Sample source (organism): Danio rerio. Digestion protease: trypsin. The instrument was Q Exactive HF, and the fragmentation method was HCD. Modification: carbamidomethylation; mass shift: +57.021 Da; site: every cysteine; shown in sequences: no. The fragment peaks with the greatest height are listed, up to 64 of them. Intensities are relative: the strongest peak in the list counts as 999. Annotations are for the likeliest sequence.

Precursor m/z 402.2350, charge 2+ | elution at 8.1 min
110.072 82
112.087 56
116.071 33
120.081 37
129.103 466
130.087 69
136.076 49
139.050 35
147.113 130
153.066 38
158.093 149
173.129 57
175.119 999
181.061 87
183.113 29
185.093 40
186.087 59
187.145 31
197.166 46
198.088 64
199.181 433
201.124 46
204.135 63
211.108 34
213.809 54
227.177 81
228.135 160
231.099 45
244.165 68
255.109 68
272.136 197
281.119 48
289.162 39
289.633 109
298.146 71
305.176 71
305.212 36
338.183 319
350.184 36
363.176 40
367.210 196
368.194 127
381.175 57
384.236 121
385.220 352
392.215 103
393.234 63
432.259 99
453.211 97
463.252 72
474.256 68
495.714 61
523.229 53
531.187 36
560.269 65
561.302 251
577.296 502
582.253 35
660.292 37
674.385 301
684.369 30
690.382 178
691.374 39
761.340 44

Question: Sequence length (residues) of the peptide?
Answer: It has 8 residues.

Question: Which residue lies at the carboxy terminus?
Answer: K, lysine.

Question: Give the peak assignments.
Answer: 147.113 y1, 204.135 y2, 392.215 y4, 463.252 y5, 577.296 y6, 690.382 y7, 227.177 b2, 129.103 y1-H2O, 130.087 y1-NH3, 560.269 y6-NH3, 199.181 a2, 393.234 parent-H2O++

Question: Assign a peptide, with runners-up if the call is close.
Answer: IINASTGK, 99%

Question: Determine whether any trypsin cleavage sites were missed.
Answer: It has none.

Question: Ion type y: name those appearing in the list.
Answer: y1, y2, y4, y5, y6 and y7.